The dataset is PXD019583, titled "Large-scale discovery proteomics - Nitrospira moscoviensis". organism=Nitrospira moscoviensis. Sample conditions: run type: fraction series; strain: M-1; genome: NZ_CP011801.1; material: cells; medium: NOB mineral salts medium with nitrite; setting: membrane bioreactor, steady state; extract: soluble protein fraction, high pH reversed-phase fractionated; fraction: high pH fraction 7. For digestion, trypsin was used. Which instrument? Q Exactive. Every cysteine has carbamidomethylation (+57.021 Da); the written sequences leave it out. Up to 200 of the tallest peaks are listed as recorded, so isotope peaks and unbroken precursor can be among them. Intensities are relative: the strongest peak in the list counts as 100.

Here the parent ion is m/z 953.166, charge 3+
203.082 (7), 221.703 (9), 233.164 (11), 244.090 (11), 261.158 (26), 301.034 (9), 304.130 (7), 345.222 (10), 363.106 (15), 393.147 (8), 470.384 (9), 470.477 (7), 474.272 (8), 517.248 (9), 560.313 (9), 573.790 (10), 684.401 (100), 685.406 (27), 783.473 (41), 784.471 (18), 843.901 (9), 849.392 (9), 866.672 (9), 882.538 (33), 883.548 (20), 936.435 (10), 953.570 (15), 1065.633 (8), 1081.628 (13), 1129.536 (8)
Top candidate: LFVEAFDNPLLAAMEDQAVVPLEGLR (90%)
PTMs: none
Formula: C130H205N31O39S
Matched intensity: 73%
Bond coverage: 9 of 25
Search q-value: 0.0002
Protein: Hydrogenase maturation protein (hypE, A0A088NNR9)
Position in protein: 49-74
Taxon: Nitrospira moscoviensis
Peak identities: 345.222 y3, 474.272 y4, 684.401 y6, 783.473 y7, 882.538 y8, 1081.628 y10, 261.158 b2, 560.313 b5, 936.435 b8, 1129.536 b10-NH3, 233.164 a2, 203.082 int. AM, 244.090 int. DQ, 685.406 y6 isotope, 784.471 y7 isotope, 883.548 y8 isotope